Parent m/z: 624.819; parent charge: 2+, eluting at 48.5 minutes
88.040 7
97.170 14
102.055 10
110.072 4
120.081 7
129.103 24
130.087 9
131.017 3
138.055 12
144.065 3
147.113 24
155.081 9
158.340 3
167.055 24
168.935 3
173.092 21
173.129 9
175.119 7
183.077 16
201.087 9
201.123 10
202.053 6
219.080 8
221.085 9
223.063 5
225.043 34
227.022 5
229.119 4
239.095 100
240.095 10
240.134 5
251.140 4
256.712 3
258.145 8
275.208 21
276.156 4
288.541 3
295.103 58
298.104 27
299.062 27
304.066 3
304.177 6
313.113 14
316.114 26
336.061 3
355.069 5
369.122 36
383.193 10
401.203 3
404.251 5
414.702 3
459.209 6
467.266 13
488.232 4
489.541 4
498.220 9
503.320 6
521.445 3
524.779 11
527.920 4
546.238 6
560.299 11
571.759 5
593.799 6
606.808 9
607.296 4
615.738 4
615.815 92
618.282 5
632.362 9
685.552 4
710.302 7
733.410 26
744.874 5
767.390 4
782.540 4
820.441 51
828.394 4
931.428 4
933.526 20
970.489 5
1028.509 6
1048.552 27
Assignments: 88.040 Imm-D, 102.055 a(1), 129.103 y(1)-H2O, 130.087 y(1)-NH3, 147.113 y(1), 173.092 a(2), 173.129 internal-LS-CO, 183.077 b(2)-H2O, 201.087 b(2), 201.123 internal-LS, 229.119 internal-DL, 240.134 internal-EK-H2O, 258.145 internal-EK, 275.208 y(2), 298.104 b(3)-H2O, 316.114 b(3), 404.251 y(3), 459.209 internal-TEVE, 467.266 y(8)++, 498.220 b(5)-H2O, 503.320 y(4), 524.779 y(9)++, 560.299 y(10)++, 615.815 p-H2O++, 632.362 y(5), 733.410 y(6), 820.441 y(7), 933.526 y(8), 1048.552 y(9)
Candidates, best first:
- EADLSTEVEKK	0.99
Theoretical neutral mass: 1247.6245 Da; Matched intensity: 49%; Bonds covered: 10 of 10; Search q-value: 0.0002; Source protein: Lissencephaly-1 homolog (Lis-1, Q7KNS3); Position in protein: 36-46

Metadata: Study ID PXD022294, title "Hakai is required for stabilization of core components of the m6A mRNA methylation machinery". Origin (species): Drosophila melanogaster. Conditions of this sample: strain: S2R+; material: cells; genotype: control knockdown (lacZ dsRNA). The digest was prepared with trypsin. Spectra from Q Exactive Plus, fragmentation method HCD.